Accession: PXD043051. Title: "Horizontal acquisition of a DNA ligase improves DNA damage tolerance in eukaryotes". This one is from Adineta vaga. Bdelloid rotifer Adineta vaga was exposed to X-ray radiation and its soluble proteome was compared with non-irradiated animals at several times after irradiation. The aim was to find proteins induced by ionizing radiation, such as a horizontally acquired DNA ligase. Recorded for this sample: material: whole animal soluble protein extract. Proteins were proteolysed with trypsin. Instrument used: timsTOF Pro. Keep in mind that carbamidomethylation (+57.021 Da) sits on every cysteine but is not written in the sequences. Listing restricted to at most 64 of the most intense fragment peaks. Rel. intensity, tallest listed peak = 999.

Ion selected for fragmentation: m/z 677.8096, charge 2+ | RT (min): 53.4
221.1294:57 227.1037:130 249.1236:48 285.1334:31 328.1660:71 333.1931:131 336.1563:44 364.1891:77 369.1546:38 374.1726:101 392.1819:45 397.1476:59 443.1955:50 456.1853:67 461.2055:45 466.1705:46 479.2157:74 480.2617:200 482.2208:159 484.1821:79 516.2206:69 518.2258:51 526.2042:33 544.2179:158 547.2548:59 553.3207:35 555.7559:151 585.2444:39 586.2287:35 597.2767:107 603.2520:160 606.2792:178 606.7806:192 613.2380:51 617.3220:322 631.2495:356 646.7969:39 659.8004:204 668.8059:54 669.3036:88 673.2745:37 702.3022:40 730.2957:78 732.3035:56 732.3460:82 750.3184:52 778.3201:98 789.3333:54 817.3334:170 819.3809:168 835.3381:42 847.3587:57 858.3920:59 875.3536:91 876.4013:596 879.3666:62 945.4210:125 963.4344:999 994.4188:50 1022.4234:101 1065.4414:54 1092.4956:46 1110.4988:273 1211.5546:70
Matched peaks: 221.1294 is internal TF-CO; 227.1037 is b2-H2O; 249.1236 is internal TF; 285.1334 is internal HF; 333.1931 is y2; 336.1563 is internal TFS; 364.1891 is a3; 374.1726 is b3-H2O; 392.1819 is b3; 397.1476 is internal GSDH; 461.2055 is b4-H2O; 479.2157 is b4; 480.2617 is y3; 482.2208 is y8²⁺; 518.2258 is b5-H2O; 555.7559 is y9²⁺; 597.2767 is y10-H2O²⁺; 606.2792 is y10²⁺; 606.7806 is y10²⁺ isotope; 617.3220 is y4; 668.8059 is precursor-H2O²⁺; 669.3036 is precursor-H2O²⁺ isotope; 732.3460 is y5; 819.3809 is y6; 847.3587 is a8; 858.3920 is y7-H2O; 875.3536 is b8; 876.4013 is y7; 945.4210 is y8-H2O; 963.4344 is y8; 1022.4234 is b9; 1092.4956 is y9-H2O; 1110.4988 is y9; 1211.5546 is y10
Suggested sequence: [+42.0106]-TTFSGSDHFWK
ID confidence: very high
Explained intensity: 68%
Source protein: Xaa-Pro dipeptidase (XAT740_LOCUS53555, A0A816DVH0)
Neutral mass: 1353.605 Da